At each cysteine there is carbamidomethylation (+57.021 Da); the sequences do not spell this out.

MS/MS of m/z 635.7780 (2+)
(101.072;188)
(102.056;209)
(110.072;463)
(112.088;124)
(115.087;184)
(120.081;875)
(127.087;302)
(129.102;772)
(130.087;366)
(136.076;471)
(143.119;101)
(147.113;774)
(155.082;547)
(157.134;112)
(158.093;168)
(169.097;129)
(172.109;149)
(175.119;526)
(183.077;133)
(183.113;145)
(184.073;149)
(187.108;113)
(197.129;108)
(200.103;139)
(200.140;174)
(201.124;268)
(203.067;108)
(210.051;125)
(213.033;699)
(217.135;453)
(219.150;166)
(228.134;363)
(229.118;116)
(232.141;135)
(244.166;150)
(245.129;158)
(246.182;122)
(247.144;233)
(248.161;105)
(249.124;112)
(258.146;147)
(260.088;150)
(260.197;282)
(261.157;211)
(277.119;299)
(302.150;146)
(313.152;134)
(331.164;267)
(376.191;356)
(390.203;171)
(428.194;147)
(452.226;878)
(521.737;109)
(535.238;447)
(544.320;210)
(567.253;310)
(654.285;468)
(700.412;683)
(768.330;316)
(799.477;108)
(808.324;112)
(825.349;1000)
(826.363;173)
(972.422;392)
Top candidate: GSGPFGNSN[Deamidated]GYGR (confidence 0.99)
Modified residues: deamidation on N9; Molecular formula: C53H75N17O20; Monoisotopic mass: 1269.5374 Da; Mass error: +3.2 ppm; Matched intensity: 37%; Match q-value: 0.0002; Protein's organism: Caenorhabditis elegans; Observed mass: 1269.541 Da; Order taken from the database: G1-G3, G10-Y11
Peak annotations:
- 112.088: imm. R-NH3
- 120.081: imm. F
- 136.076: imm. Y
- 158.093: y1-NH3
- 175.119: y1
- 184.073: b3-H2O
- 232.141: y2
- 260.088: internal SN[Deamidated]G
- 302.150: internal GPF
- 428.194: b5-H2O
- 452.226: y4
- 535.238: y10++
- 567.253: y5
- 654.285: y6
- 768.330: y7
- 808.324: y8-NH3
- 825.349: y8
- 972.422: y9

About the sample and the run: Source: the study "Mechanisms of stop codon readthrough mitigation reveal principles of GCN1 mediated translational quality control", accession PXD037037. Species in the dataset: Caenorhabditis elegans and Homo sapiens. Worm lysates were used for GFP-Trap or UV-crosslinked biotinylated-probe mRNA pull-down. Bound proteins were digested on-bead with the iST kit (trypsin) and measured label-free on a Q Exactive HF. Protease used: trypsin. Spectra were acquired by HCD fragmentation; the instrument was Q Exactive HF.